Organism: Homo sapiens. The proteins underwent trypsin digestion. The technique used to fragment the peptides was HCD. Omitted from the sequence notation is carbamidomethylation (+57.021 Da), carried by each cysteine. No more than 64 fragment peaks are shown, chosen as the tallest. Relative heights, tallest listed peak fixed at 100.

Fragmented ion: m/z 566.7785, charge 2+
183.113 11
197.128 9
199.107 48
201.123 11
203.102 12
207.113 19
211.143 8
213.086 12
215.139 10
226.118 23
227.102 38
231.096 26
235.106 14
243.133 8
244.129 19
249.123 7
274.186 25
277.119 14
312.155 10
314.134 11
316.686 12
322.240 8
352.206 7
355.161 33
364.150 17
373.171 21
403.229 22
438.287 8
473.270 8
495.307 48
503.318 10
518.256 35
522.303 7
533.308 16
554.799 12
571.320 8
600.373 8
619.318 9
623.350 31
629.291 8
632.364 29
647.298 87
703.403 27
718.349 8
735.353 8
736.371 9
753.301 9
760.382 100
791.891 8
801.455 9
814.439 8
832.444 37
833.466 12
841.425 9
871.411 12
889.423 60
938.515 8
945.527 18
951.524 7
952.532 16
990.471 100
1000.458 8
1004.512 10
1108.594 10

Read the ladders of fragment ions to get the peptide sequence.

With m/z 566.7785 and charge 2+, the precursor has a neutral mass of 1131.542 Da.

The y series goes from the C-terminus, and its starting value is water plus a proton (19.018):
y2 274.186: +255.168 = a gap that fits R + V (order open)
y3 403.229: +129.043 = E
y4 518.256: +115.027 = D
y5 647.298: +129.042 = E
y6 760.382: +113.084 = L/I
y7 889.423: +129.041 = E
y8 990.471: +101.048 = T
MH+ exceeds the last y ion by 142.08, corresponding to perhaps A + A

b ions in order from the N-terminus, measured from a proton (1.007):
b2 244.129: +243.122 = a gap that fits D + K, or R + S (order open)
b3 373.171: +129.042 = E

Together the steps give (142.08 Da)TELEDE(255.168 Da), with each open stretch written as its mass. Any L could be I.

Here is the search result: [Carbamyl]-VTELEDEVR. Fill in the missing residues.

Gap 142.08 -> [Carbamyl]-V (142.074)
Gap 255.168 -> VR (255.170)
Whole peptide: calculated 1131.541 Da, measured 1131.542.

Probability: 0.99
Fragment annotation: {"203.102": "internal-TE-CO", "213.086": "internal-TE-H2O", "215.139": "internal-EL-CO", "226.118": "b2-H2O", "231.096": "internal-TE", "243.133": "internal-EL", "244.129": "b2", "274.186": "y2", "355.161": "b3-H2O", "373.171": "b3", "403.229": "y3", "518.256": "y4", "629.291": "y5-H2O", "647.298": "y5", "760.382": "y6", "871.411": "y7-H2O", "889.423": "y7", "990.471": "y8"}